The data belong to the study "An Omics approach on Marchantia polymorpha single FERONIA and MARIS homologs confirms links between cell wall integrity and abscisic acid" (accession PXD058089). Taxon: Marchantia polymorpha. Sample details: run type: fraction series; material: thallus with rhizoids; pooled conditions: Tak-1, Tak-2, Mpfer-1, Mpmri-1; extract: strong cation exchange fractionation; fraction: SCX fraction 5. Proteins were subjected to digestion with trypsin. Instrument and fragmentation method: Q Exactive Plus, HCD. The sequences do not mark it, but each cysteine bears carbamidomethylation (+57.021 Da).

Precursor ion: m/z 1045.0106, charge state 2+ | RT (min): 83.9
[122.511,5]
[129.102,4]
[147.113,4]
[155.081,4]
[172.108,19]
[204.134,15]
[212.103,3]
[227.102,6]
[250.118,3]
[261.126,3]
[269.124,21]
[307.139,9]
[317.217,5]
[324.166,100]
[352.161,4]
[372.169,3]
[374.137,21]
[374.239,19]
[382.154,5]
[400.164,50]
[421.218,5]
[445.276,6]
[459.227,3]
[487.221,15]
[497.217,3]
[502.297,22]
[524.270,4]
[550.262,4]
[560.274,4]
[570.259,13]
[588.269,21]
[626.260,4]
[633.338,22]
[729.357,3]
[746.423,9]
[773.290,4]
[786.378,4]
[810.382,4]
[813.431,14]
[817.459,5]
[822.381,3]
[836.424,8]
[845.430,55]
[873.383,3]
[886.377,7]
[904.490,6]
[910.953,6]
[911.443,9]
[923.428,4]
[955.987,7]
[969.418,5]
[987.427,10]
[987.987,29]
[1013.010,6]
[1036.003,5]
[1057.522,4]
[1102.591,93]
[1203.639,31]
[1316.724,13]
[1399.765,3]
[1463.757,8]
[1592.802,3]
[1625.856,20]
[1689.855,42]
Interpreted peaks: 1102.59: y12; 845.43: y17²⁺; 400.16: b5; 1689.86: y17; 1203.64: y13; 987.99: y20²⁺; 502.30: y6; 633.34: y7; 269.12: b4; 588.27: int PEM(ox)LT; 374.14: int PEM(ox); 1625.86: y17-CH4SO; 374.24: y4; 204.13: y2; 487.22: int PEM(ox)L; 813.43: y17-CH4SO²⁺; 1316.72: y14; 987.43: b10; 746.42: y8; 836.42: y17-H2O²⁺; 1463.76: y15; 955.99: y20-CH4SO²⁺; 886.38: b9; 227.10: int PE; 1013.01: parent-CH4SO²⁺; 445.28: y5; 904.49: y10; 910.95: y18²⁺; 317.22: y3; 817.46: y9; 1036.00: parent-H2O²⁺; 969.42: b10-H2O; 382.15: b5-H2O; 626.26: b7; 129.10: y1-H2O; 147.11: y1; 923.43: b10-CH4SO; 155.08: int GP; 773.29: b8; 1399.77: y15-CH4SO; 459.23: int M(ox)LTP; 497.22: b6; 261.13: int M(ox)L; 212.10: b3; 822.38: b9-CH4SO; 1592.80: y16; 372.17: a5
Proposed sequence: GGPGMPEM(ox)LTPTSAIMGAGLGK
Probability correct: 0.99
PTMs: oxidation on M8 | Calculated monoisotopic mass: 2088.0054 Da | Mass error: +0.6 ppm